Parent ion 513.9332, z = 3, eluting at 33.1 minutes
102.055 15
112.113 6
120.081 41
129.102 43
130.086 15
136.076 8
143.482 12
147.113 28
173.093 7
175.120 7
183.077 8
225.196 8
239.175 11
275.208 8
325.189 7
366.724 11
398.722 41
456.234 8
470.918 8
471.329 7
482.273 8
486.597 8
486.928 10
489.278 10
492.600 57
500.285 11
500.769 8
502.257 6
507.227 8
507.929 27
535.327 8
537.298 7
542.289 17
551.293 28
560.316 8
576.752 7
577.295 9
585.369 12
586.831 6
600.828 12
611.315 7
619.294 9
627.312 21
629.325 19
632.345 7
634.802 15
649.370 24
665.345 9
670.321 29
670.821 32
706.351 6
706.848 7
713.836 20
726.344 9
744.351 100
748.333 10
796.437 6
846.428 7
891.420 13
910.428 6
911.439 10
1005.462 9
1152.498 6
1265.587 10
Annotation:
147.113: y1
275.208: y2
535.327: y4
649.370: y5
325.189: y5²⁺
796.437: y6
398.722: y6²⁺
456.234: y7²⁺
470.918: y11³⁺
500.285: b4
629.325: b5
744.351: b6
891.420: b7
1005.462: b8
1152.498: b9
576.752: b9²⁺
1265.587: b10
129.102: y1-H2O
130.086: y1-NH3
471.329: y4-CH4SO
585.369: y5-CH4SO
632.345: y5-NH3
366.724: y6-CH4SO²⁺
482.273: b4-H2O
611.315: b5-H2O
726.344: b6-H2O
102.055: a1
492.600: parent-CH4SO³⁺
507.929: parent-H2O³⁺
120.081: immonium F
Leading candidate: ERITEDFNM[+15.9949]LKK
Confidence in the match: 0.99
Also possible: none close
Matched intensity: 60%
Measured neutral mass: 1538.778 Da
Stretches of unproven order: R2-T4

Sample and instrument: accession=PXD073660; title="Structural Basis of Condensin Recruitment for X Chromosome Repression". The sample was obtained from Caenorhabditis elegans. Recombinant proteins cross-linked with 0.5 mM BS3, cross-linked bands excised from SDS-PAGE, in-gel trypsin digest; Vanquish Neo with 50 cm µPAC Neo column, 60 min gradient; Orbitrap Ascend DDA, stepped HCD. Digest: trypsin. Instrument used: Orbitrap Ascend.